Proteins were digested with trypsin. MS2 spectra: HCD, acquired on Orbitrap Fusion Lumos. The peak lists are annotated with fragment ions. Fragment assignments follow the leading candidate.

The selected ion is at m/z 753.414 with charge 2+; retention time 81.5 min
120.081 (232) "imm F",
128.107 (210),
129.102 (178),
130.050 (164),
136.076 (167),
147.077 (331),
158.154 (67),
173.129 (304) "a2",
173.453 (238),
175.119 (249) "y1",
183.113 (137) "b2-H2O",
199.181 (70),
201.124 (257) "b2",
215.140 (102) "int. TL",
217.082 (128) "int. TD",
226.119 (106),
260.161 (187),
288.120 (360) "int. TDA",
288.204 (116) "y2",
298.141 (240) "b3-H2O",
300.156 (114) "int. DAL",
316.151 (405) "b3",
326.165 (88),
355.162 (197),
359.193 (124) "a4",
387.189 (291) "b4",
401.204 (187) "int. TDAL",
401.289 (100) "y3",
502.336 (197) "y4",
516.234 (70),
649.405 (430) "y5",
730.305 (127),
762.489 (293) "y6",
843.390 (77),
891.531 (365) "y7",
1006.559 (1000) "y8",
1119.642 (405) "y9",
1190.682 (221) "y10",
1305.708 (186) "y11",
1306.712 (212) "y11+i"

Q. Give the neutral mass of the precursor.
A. 1504.813 Da = 2 × (m/z − 1.00728).

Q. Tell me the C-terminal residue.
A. The residue is arginine (R).

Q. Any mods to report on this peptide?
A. None.

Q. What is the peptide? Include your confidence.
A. VTDALDEIFTLLR
Probability correct: 0.99
Could also be: none found

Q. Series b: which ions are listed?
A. b2, b3 and b4.

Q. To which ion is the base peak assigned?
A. Peak at m/z 1006.559, assigned y8: the last 8 residues (DEIFTLLR), charge 1+.

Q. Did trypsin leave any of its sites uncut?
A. Zero.